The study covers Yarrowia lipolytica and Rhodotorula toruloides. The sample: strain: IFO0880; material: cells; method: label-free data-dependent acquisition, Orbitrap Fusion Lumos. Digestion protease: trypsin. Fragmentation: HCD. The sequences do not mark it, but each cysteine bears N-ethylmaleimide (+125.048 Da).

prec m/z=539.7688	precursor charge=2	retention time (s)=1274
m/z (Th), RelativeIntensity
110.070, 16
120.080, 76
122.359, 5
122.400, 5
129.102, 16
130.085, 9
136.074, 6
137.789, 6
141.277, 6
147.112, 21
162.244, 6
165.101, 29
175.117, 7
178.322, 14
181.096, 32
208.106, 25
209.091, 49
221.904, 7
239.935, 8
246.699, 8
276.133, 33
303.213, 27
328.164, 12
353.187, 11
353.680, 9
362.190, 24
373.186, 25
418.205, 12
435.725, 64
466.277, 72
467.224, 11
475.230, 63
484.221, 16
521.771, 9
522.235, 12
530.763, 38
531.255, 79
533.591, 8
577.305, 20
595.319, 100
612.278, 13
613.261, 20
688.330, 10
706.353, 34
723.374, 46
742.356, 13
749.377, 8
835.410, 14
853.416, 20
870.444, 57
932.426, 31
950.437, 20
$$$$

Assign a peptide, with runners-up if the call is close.
[-17.0265]-QPFQEYRK (confident)

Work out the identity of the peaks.
120.08 immonium F, 129.10 y1-H2O, 130.09 y1-NH3, 136.07 immonium Y, 147.11 y1, 181.10 a2, 209.09 b2, 276.13 internal FQ, 303.21 y2, 328.16 a3, 353.19 y5-H2O 2+, 353.68 y5-NH3 2+, 362.19 y5 2+, 373.19 internal PFQ, 435.73 y6 2+, 466.28 y3, 484.22 b4, 530.76 p-H2O 2+, 531.26 p-NH3 2+, 577.31 y4-H2O, 595.32 y4, 613.26 b5, 706.35 y5-NH3, 723.37 y5, 853.42 y6-NH3, 870.44 y6, 932.43 b7

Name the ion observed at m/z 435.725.
It is y6 2+ at m/z 435.725: the last 6 residues (FQEYRK), charge 2+.

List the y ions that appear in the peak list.
y1, y2, y3, y4, y5 and y6.